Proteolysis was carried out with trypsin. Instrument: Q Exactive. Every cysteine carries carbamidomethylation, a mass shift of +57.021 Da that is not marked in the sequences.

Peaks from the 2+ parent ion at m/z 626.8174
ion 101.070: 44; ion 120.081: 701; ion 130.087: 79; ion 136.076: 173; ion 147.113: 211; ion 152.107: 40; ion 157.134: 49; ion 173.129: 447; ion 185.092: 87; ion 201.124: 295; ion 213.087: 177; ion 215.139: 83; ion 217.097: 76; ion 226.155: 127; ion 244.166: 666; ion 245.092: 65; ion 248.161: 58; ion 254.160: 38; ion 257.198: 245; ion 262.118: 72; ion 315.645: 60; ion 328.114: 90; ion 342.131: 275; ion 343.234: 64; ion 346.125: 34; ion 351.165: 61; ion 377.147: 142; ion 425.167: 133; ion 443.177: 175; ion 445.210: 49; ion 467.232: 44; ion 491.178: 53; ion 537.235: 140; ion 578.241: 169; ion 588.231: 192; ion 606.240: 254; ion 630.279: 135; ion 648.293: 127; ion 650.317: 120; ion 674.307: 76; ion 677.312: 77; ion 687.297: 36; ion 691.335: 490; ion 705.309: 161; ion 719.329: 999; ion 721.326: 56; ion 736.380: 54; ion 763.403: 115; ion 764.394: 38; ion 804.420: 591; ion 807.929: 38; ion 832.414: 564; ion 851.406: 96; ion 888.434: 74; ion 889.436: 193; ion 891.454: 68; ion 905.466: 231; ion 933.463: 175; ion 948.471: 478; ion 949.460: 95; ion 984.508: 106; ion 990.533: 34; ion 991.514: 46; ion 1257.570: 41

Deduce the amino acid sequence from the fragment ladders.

The precursor is at m/z 626.8174, its charge is 2+, and its neutral mass is 1251.620 Da.

y ions, from the C-terminus, starting at water plus a proton (19.018):
y1 147.113: +128.095 = K
y2 248.161: +101.048 = T
y4 537.235: +289.074 = a gap that fits C(+57.02) + E (order open)
y5 650.317: +113.082 = L/I
y6 763.403: +113.086 = L/I
y8 991.514: +228.111 = a gap that fits D + L/I, or E + V, or M + P (order open)
How far from the last y ion to MH+? 261.11 = a gap that fits F + N (order open)

Take a proton (1.007) as the start and read the b series from the N-terminus:
b2 262.118: +261.111 = a gap that fits F + N (order open)
b3 377.147: +115.029 = D

Joining the ladders at b 377.147 and y 763.403: 113.08 = L/I

Combined: [261.111]DLLL[289.074]TK. These steps give only the mass of each gap. L = Leu or Ile.

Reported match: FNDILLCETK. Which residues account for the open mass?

261.111 Da is FN, whose residues add up to 261.111.
289.074 Da is C[Carbamidomethyl]E, whose residues add up to 289.073.
Total: 1251.617 Da calculated, 1251.620 Da from the precursor.

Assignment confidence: confident, 99%
Fragment annotation: y1 (147.11), y2 (248.16), y4 (537.24), y5 (650.32), y6 (763.40), y8 (991.51), b2 (262.12), b3 (377.15), y1-NH3 (130.09), b2-NH3 (245.09), imm(F) (120.08)